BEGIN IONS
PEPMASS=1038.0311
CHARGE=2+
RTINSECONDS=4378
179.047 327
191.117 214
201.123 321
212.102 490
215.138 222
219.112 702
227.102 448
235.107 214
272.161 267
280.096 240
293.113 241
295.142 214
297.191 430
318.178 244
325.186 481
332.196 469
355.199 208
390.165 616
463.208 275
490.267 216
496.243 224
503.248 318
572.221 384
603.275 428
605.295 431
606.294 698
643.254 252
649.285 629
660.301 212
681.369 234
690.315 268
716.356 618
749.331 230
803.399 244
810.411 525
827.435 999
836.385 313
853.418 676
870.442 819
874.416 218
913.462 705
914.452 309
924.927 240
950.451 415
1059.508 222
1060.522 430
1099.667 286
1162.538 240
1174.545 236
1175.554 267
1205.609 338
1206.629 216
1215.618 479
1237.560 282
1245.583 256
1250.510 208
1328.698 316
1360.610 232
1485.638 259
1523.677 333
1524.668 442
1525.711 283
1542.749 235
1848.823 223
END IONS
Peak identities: 318.178 -> y2 +K(carb)Q, 660.301 -> y6, 870.442 -> y8 +PI, 219.112 -> b2 +AF, 332.196 -> b3 +L, 490.267 -> b5 +AS, 716.356 -> b7 +PE, 1205.609 -> b11, 853.418 -> y8-NH3, 191.117 -> a2
Leading candidate: AFLASPEYVNLPINGNGK(carb)Q, low, 40%; or something unlisted, low, 60%
Precursor neutral mass: 2074.048 Da

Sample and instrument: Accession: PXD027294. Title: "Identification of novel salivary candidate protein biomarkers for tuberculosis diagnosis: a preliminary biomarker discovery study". Species sampled: Homo sapiens. Conditions of this sample: material: saliva. The proteins underwent trypsin digestion. Recorded with HCD fragmentation (instrument: Q Exactive).